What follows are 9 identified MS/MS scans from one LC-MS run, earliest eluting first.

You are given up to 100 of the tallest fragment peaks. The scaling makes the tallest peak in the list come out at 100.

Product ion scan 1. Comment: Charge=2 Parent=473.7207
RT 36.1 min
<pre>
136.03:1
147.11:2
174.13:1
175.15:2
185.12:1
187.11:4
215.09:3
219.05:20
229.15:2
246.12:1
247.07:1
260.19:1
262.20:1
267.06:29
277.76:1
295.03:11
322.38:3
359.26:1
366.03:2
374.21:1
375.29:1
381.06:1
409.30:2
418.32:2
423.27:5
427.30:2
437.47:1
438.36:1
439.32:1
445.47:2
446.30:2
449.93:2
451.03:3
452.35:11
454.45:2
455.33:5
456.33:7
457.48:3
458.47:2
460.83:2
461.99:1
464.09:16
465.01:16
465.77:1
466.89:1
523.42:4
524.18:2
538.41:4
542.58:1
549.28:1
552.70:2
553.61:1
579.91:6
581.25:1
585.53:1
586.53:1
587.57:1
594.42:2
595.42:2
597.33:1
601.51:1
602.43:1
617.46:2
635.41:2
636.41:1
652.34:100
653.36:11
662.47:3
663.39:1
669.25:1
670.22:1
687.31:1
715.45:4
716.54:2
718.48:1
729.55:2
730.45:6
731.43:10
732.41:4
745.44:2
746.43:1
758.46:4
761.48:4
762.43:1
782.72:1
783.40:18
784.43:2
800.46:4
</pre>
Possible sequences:
1) YMNDYIK (secure, 99%)
Elemental formula: C43H63N9O13S
Observed mass: 945.427 Da
Identified fragments:
267.06  a2
295.03  b2
423.27  y3
538.41  y4
652.34  y5
653.36  y5 iso1
783.40  y6
784.43  y6 iso1
800.46  b6

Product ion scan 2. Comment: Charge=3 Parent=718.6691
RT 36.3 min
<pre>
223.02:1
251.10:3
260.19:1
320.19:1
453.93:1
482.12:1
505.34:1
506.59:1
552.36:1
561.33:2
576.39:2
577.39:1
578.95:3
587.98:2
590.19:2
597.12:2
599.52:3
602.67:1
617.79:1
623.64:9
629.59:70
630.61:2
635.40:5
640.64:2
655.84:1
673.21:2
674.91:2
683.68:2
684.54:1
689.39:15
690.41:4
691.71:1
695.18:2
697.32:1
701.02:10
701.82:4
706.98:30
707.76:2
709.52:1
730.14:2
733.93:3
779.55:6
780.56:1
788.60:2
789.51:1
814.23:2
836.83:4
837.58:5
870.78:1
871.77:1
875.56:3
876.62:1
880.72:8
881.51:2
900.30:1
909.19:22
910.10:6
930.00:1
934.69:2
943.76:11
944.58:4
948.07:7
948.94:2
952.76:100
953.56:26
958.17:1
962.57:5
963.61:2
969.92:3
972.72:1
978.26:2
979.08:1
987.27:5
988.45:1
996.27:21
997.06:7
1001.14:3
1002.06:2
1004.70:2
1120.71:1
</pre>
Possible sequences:
1) YSSGSDVNSHSASSVINSDIK (secure, 99%)
Elemental formula: C88H140N26O37
Observed mass: 2152.985 Da
Identified fragments:
251.10  b2
576.39  y5
629.59  y12++
689.39  y6
690.41  y6 iso1
730.14  y14++
779.55  y15++
788.60  y7
789.51  y7 iso1
875.56  y8
876.62  y8 iso1
880.72  y17++
909.19  y18++
943.76  y19-H2O++
948.07  b19++
952.76  y19++
962.57  y9
963.61  y9 iso1
996.27  y20++

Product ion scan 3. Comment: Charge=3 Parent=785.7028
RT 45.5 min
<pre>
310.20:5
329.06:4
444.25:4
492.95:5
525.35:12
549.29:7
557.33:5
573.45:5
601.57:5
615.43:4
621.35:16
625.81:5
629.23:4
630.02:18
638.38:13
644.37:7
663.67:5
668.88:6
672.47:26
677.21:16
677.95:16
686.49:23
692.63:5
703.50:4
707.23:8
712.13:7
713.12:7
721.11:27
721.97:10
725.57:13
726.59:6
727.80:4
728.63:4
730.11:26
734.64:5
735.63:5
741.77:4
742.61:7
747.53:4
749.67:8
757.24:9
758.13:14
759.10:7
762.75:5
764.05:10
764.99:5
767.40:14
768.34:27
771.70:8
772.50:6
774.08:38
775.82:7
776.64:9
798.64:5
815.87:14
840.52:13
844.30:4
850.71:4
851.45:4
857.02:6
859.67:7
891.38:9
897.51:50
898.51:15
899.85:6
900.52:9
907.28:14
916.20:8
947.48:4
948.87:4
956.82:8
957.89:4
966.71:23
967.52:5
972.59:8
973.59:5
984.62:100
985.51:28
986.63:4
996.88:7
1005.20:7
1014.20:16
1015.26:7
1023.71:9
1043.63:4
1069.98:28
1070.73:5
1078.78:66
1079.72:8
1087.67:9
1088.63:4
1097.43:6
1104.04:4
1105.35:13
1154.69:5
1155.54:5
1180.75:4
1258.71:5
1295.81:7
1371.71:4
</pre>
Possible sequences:
1) AQEDLSKAEDNGLSGDSLTNYK (secure, 99%)
Elemental formula: C97H155N27O41
Observed mass: 2354.087 Da
Identified fragments:
310.20  y2
444.25  b4
525.35  y4
557.33  b5
601.57  b11++
630.02  b12++
638.38  y5
644.37  b6
686.49  b13++
692.63  y13++
721.11  b14-H2O++
725.57  y6
726.59  y6 iso1
730.11  b14++
749.67  b15-H2O++
757.24  y14++
815.87  b16++
840.52  y7
859.67  b17++
897.51  y8
898.51  y8 iso1
907.28  b18-H2O++
916.20  b18++
956.82  y18++
966.71  b19++
972.59  b9
973.59  b9 iso1
984.62  y9
985.51  y9 iso1
1014.20  y19++
1023.71  b20++
1078.78  y20++
1087.67  b10
1088.63  b10 iso1
1105.35  b21++
1154.69  y11
1258.71  b12
1371.71  b13

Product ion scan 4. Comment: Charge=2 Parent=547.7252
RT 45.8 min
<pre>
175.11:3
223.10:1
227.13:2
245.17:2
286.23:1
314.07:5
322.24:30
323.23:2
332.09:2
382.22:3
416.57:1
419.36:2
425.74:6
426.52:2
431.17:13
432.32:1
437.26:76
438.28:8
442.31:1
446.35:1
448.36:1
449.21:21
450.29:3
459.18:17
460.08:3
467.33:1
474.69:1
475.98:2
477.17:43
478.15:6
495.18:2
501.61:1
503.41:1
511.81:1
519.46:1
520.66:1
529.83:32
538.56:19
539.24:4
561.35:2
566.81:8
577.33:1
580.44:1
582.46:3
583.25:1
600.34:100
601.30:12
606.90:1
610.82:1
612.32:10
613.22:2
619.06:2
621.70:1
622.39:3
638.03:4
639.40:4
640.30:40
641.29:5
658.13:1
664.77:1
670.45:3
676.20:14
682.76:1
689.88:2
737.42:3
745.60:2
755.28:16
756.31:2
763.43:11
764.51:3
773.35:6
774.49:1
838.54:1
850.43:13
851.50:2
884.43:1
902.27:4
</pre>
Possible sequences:
1) EDSYYDFR (secure, 99%)
Elemental formula: C49H63N11O18
Observed mass: 1093.436 Da
Identified fragments:
175.11  y1
245.17  b2
314.07  b3-H2O
322.24  y2
382.22  y5++
425.74  y6++
437.26  y3
438.28  y3 iso1
477.17  b4-H2O
478.15  b4-H2O iso1
538.56  precursor-H2O++
582.46  y4-H2O
600.34  y4
601.30  y4 iso1
640.30  b5-H2O
755.28  b6-H2O
763.43  y5
764.51  y5 iso1
773.35  b6
774.49  b6 iso1
850.43  y6
851.50  y6 iso1

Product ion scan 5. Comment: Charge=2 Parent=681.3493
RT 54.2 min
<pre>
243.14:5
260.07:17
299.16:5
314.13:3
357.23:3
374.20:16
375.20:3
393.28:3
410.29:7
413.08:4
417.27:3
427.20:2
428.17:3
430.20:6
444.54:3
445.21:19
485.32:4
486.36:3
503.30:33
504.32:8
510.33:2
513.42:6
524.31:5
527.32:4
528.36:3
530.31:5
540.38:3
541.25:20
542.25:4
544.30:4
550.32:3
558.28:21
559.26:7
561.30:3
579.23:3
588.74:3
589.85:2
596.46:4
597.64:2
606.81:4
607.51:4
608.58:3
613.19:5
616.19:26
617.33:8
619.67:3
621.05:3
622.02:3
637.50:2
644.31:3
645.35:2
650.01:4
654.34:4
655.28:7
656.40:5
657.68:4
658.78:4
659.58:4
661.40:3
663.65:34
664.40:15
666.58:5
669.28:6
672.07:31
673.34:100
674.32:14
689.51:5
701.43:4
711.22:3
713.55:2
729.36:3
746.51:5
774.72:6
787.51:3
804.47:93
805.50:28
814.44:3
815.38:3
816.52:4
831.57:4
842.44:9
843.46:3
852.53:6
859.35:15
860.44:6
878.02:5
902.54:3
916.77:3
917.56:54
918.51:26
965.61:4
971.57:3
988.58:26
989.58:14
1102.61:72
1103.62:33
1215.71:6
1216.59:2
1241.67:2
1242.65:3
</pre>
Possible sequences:
1) MQNALMGIENLK (secure, 99%)
Elemental formula: C57H100N16O18S2
Observed mass: 1360.684 Da
Identified fragments:
260.07  b2 or y2
374.20  b3 or y3
417.27  a4
427.20  b4-H2O
428.17  b4-NH3
445.21  b4
485.32  y4-H2O
503.30  y4
504.32  y4 iso1
530.31  a5
540.38  b5-H2O
541.25  b5-NH3
542.25  b5-NH3 iso1
558.28  b5
559.26  b5 iso1
616.19  y11++ or y5
672.07  precursor-H2O++
673.34  y6
674.32  y6 iso1
729.36  b7-NH3
804.47  y7
805.50  y7 iso1
842.44  b8-NH3
843.46  b8-NH3 iso1
859.35  b8
860.44  b8 iso1
917.56  y8
918.51  y8 iso1
988.58  y9
989.58  y9 iso1
1102.61  y10
1103.62  y10 iso1
1215.71  b11
1216.59  b11 iso1

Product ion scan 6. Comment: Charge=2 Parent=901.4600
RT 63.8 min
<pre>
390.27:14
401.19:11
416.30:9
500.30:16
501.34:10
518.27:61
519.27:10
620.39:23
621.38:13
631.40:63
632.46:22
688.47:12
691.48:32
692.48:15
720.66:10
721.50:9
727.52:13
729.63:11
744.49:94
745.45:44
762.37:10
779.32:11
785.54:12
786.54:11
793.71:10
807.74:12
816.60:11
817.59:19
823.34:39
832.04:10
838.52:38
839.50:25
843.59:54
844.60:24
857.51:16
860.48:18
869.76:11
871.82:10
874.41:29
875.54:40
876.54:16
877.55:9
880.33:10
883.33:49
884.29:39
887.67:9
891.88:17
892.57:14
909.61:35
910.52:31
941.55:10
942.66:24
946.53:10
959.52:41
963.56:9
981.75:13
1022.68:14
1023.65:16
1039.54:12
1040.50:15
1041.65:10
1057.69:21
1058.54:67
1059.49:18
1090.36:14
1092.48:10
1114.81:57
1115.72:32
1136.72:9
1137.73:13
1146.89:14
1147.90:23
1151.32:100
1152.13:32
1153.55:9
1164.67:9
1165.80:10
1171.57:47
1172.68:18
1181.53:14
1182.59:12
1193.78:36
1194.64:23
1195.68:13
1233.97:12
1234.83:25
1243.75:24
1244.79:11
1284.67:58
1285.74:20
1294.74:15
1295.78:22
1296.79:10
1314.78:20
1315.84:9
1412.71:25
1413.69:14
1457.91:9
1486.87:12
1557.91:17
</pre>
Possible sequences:
1) AVADMAEGDVVLLQNTR (secure, 99%)
Elemental formula: C75H128N22O27S
Observed mass: 1800.905 Da
Identified fragments:
390.27  y3
500.30  y4-H2O
518.27  y4
519.27  y4 iso1
631.40  y5
632.46  y5 iso1
688.47  b7
744.49  y6
816.60  y15++
843.59  y7
844.60  y7 iso1
860.48  b9
892.57  precursor-H2O++
941.55  b10-H2O
942.66  y8
959.52  b10
1040.50  b11-H2O
1041.65  b11-H2O iso1
1057.69  y9
1058.54  b11
1059.49  b11 iso1
1114.81  y10
1115.72  y10 iso1
1153.55  b12-H2O
1171.57  b12
1172.68  b12 iso1
1243.75  y11
1244.79  y11 iso1
1284.67  b13
1285.74  b13 iso1
1314.78  y12
1315.84  y12 iso1
1412.71  b14
1413.69  b14 iso1

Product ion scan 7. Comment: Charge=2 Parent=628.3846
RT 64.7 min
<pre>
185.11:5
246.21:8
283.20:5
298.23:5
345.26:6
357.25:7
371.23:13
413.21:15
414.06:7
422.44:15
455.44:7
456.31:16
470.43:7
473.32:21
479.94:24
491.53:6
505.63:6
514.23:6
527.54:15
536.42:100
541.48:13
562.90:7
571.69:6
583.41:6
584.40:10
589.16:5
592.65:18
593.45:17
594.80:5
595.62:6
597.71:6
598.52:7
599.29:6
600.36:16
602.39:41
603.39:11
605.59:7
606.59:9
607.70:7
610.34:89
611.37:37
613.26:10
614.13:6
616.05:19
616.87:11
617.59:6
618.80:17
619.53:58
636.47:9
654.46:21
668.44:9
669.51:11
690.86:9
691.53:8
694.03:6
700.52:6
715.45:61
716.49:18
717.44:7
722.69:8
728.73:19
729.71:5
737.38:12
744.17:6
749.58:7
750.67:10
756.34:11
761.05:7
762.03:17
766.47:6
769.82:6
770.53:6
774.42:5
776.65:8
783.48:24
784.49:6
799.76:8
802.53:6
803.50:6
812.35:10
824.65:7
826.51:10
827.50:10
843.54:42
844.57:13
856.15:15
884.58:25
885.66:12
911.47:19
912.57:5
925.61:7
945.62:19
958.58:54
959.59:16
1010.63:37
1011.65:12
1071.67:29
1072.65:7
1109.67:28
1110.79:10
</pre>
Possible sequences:
1) ALLDKIEQVVK (secure, 99%)
Elemental formula: C57H102N14O17
Observed mass: 1254.755 Da
Identified fragments:
185.11  b2
246.21  y2
298.23  b3
345.26  y3
413.21  b4
422.44  y7++
456.31  y4-NH3 or b8++
473.32  y4
479.94  y8++
536.42  y9++
541.48  b5
602.39  y5
603.39  y5 iso1
619.53  precursor-H2O++
636.47  b6-H2O
654.46  b6
715.45  y6
716.49  y6 iso1
766.47  b7-NH3
783.48  b7
784.49  b7 iso1
826.51  y7-NH3
843.54  y7
844.57  y7 iso1
911.47  b8
912.57  b8 iso1
958.58  y8
959.59  y8 iso1
1010.63  b9
1011.65  b9 iso1
1071.67  y9
1072.65  y9 iso1
1109.67  b10
1110.79  b10 iso1

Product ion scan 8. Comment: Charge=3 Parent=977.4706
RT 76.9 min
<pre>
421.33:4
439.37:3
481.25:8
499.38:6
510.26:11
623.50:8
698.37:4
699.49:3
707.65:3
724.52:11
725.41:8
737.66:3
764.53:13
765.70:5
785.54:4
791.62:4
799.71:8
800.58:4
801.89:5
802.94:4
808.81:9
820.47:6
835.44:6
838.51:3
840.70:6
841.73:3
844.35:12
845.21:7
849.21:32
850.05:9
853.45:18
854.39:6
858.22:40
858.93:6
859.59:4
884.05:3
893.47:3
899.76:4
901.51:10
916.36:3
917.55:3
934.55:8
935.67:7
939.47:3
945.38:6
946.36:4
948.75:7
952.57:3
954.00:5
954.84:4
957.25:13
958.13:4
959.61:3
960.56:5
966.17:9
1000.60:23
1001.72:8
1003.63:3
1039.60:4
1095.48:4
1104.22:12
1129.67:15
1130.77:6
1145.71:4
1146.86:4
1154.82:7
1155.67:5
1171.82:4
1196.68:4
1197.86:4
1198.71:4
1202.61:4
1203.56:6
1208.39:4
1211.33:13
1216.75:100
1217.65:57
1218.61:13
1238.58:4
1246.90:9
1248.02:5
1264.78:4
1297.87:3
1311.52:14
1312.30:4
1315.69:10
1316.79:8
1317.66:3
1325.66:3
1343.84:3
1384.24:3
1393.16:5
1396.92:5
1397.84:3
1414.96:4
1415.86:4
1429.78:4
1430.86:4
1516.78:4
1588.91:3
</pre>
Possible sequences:
1) EKQLPELNDEFASNVSEFETLAEYK (secure, 99%)
Elemental formula: C130H196N30O47
Observed mass: 2929.390 Da
Identified fragments:
439.37  y3
499.38  b4
510.26  y4
623.50  y5
724.52  y6
808.81  b14++
838.51  b7
849.21  b15-H2O++
853.45  y7
854.39  y7 iso1
858.22  b15++
901.51  b16++
952.57  b8
957.25  b17-H2O++
966.17  b17++
1000.60  y8
1001.72  y8 iso1
1129.67  y9
1130.77  y9 iso1
1196.68  b10
1211.33  b21++
1216.75  y10 or y21++
1246.90  b22++
1311.52  b23++
1315.69  y11
1316.79  y11 iso1
1325.66  b11-H2O
1343.84  b11
1429.78  y12
1430.86  y12 iso1
1516.78  y13

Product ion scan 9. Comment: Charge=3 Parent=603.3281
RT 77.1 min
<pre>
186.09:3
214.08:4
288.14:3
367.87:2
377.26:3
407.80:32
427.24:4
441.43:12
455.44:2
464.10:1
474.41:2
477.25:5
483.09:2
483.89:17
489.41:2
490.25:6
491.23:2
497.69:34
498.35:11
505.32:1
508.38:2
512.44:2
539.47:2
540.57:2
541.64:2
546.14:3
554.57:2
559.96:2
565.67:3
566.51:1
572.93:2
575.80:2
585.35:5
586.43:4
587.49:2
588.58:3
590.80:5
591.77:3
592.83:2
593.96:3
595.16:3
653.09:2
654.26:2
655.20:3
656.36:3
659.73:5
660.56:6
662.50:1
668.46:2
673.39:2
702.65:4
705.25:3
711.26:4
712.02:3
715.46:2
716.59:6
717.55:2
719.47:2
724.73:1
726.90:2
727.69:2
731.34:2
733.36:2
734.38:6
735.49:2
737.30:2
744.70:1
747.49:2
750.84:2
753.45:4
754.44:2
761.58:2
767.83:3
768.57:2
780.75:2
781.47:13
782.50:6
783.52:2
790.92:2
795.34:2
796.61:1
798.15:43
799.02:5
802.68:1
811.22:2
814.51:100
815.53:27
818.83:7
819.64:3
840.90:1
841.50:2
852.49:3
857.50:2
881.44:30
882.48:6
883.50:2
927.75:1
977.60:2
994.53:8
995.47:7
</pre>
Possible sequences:
1) NVYLPM[Oxidation]FIPESLLQK (secure, 99%)
Elemental formula: C85H134N18O23S
Observed mass: 1806.962 Da
Identified fragments:
214.08  b2
377.26  b3
407.80  y7++
441.43  b7++
490.25  b4
491.23  b4 iso1
497.69  b8++
734.38  b6
735.49  b6 iso1
798.15  y13++
814.51  y7
815.53  y7 iso1
881.44  b7
882.48  b7 iso1
994.53  b8

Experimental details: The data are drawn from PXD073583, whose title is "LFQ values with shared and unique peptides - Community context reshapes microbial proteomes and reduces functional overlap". Conditions of this sample: medium: YCFA medium. Enzyme used for proteolysis: trypsin. Precursor fragmentation: CID. Low-resolution MS/MS; allow 0.5 m/z on fragment masses.